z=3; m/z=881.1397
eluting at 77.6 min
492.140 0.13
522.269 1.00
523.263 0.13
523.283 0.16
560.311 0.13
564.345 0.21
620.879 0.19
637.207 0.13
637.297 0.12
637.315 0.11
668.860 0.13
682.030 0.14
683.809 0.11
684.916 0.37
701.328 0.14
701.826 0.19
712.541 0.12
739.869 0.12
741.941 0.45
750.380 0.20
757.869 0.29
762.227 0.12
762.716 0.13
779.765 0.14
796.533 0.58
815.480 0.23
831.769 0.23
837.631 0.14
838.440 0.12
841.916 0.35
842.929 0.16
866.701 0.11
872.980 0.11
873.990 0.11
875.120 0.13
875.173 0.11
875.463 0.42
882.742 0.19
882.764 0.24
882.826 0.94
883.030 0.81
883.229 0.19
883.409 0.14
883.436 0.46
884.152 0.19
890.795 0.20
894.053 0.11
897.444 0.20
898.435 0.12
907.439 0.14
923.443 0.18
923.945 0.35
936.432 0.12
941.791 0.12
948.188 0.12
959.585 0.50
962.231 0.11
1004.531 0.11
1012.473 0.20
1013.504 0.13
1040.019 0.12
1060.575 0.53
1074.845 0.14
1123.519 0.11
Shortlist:
#1 LKVQTLIYPALQNFDFDLPSYR (0.90)
Modifications: none
Calculated monoisotopic mass: 2640.3952 Da
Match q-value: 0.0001
Protein match: Arylacetamide deacetylase (AADAC, Q0P5B7)
Position in protein: 212-233
Precursor neutral mass: 2640.397 Da
Order taken from the database: L1-I7, P9-A10, D17-L18, P19-R22
Fragment ions:
492.140 0.13 <unassigned>
522.269 1.00 <y4>
523.263 0.13 <unassigned>
523.283 0.16 <unassigned>
560.311 0.13 <unassigned>
564.345 0.21 <b10 2+>
620.879 0.19 <b11 2+>
637.207 0.13 <unassigned>
637.297 0.12 <y10 2+>
637.315 0.11 <unassigned>
668.860 0.13 <unassigned>
682.030 0.14 <unassigned>
683.809 0.11 <unassigned>
684.916 0.37 <b12 2+>
701.328 0.14 <y11 2+>
701.826 0.19 <y11 2+ isotope>
712.541 0.12 <unassigned>
739.869 0.12 <unassigned>
741.941 0.45 <b13 2+>
750.380 0.20 <y6>
757.869 0.29 <y12 2+>
762.227 0.12 <unassigned>
762.716 0.13 <unassigned>
779.765 0.14 <unassigned>
796.533 0.58 <b7>
815.480 0.23 <b14 2+>
831.769 0.23 <unassigned>
837.631 0.14 <unassigned>
838.440 0.12 <unassigned>
841.916 0.35 <y14 2+>
842.929 0.16 <unassigned>
866.701 0.11 <unassigned>
872.980 0.11 <b15 2+>
873.990 0.11 <unassigned>
875.120 0.13 <parent-H2O 3+>
875.173 0.11 <unassigned>
875.463 0.42 <parent-NH3 3+>
882.742 0.19 <unassigned>
882.764 0.24 <unassigned>
882.826 0.94 <unassigned>
883.030 0.81 <unassigned>
883.229 0.19 <unassigned>
883.409 0.14 <unassigned>
883.436 0.46 <unassigned>
884.152 0.19 <unassigned>
890.795 0.20 <unassigned>
894.053 0.11 <unassigned>
897.444 0.20 <y7>
898.435 0.12 <unassigned>
907.439 0.14 <unassigned>
923.443 0.18 <y15 2+>
923.945 0.35 <y15 2+ isotope>
936.432 0.12 <unassigned>
941.791 0.12 <unassigned>
948.188 0.12 <unassigned>
959.585 0.50 <b8>
962.231 0.11 <unassigned>
1004.531 0.11 <unassigned>
1012.473 0.20 <y8>
1013.504 0.13 <unassigned>
1040.019 0.12 <unassigned>
1060.575 0.53 <b18 2+>
1074.845 0.14 <unassigned>
1123.519 0.11 <unassigned>

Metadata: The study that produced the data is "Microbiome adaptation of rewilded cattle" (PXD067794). Species sampled: Bos taurus. Sample details: material: feces; setting: rewilded free-ranging herd, forest and coastal foraging; extract: microbial cell protein, in-gel tryptic digest. Digestion was done with trypsin. Instrument | timsTOF Pro.